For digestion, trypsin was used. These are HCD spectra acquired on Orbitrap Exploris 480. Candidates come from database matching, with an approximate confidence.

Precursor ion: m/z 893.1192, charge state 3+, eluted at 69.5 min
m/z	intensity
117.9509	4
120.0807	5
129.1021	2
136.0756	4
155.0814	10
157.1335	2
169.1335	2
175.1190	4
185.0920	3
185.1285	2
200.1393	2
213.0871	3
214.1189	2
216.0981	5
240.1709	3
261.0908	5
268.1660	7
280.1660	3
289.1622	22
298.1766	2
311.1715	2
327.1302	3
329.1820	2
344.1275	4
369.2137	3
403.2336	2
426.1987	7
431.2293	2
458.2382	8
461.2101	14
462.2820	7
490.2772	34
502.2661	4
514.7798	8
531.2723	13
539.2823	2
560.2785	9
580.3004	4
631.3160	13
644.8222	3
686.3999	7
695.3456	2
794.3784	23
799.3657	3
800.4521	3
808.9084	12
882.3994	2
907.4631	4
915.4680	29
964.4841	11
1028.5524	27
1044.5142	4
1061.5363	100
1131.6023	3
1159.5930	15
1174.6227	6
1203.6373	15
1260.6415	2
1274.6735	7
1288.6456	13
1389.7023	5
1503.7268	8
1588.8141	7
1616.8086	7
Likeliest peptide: RGYIPVNDLMETNLPGIYAVGDNR
Estimated confidence: 99%
Molecular formula: C117H185N33O37S
Share of listed intensity explained: 85%
Bonds covered: 17 of 23
Neutral mass: 2676.336 Da
Residues the ladder does not order: R1-I4, P5-V6, N7-D8, G21-D22
What each peak is:
* 136.08 = immonium Y
* 155.08 = internal PG
* 175.12 = y1
* 214.12 = internal VN
* 216.10 = internal TN
* 261.09 = internal ME
* 268.17 = internal LPG
* 289.16 = y2
* 311.17 = internal PVN
* 329.18 = internal TNL
* 426.20 = internal PVND
* 431.23 = internal GYIP
* 458.24 = b8^2+
* 461.21 = y4
* 462.28 = a4
* 490.28 = b4
* 502.27 = internal PGIYA
* 514.78 = b9^2+
* 531.27 = y10^2+
* 539.28 = internal PVNDL
* 560.28 = y5
* 580.30 = b10^2+
* 631.32 = y6
* 644.82 = b11^2+
* 686.40 = b6
* 695.35 = b12^2+
* 794.38 = y7
* 808.91 = b14^2+
* 907.46 = y8
* 915.47 = b8
* 964.48 = y9
* 1028.55 = b9
* 1044.51 = y10-NH3
* 1061.54 = y10
* 1131.60 = a10
* 1159.59 = b10
* 1174.62 = y11
* 1260.64 = a11
* 1288.65 = b11
* 1503.73 = b13
* 1588.81 = a14
* 1616.81 = b14